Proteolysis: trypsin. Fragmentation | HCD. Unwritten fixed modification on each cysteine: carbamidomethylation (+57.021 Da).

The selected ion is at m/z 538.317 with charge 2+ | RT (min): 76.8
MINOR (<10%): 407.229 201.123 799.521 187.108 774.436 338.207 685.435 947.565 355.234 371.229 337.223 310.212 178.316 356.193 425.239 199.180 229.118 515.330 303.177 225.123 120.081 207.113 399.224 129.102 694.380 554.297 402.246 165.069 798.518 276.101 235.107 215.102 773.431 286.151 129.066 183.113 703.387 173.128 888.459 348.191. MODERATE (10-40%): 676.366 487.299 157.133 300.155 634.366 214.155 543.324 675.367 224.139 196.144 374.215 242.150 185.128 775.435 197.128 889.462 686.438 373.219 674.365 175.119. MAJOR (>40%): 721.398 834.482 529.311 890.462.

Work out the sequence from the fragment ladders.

Precursor (2+) at m/z 538.317: neutral mass 1074.619 Da.

y ions, from the C-terminus, starting at water plus a proton (19.018):
y1 175.119: +156.101 = R
y2 303.177: +128.058 = Q
y3 374.215: +71.038 = A
y4 487.299: +113.084 = L/I
y5 634.366: +147.067 = F
y6 721.398: +87.032 = S
y7 834.482: +113.084 = L/I
y8 947.565: +113.083 = L/I
Gap between the last y ion and the whole peptide (MH+): 128.06 = Q

Here is the b series, read from the N-terminus and starting from a proton (1.007):
b2 242.150: +241.143 = possibly L/I + Q (order not shown)
b3 355.234: +113.084 = L/I

The assignment is QLISFIAQR, and calculation gives its mass as 1074.619 Da. The mass differences alone cannot distinguish L from I.

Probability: 0.99
Matched peaks:
  120.08 imm(F)
  173.13 internal IS-CO
  175.12 y1
  183.11 internal IS-H2O
  201.12 internal IS
  207.11 internal SF-CO
  214.16 a2
  224.14 b2-H2O
  225.12 b2-NH3
  235.11 internal SF
  242.15 b2
  286.15 y2-NH3
  303.18 y2
  337.22 b3-H2O
  338.21 b3-NH3
  348.19 internal ISF
  355.23 b3
  374.22 y3
  425.24 b4-NH3
  487.30 y4
  529.31 precursor-H2O 2+
  634.37 y5
  703.39 y6-H2O
  721.40 y6
  834.48 y7
  947.57 y8
Another precursor seems to contribute: ALDVMGLPTR (2+, m/z 536.79): b2 185.13, b3 300.16, y3 373.22, b4 399.22, y5 543.32, y6 674.37, y7 773.43, y8 888.46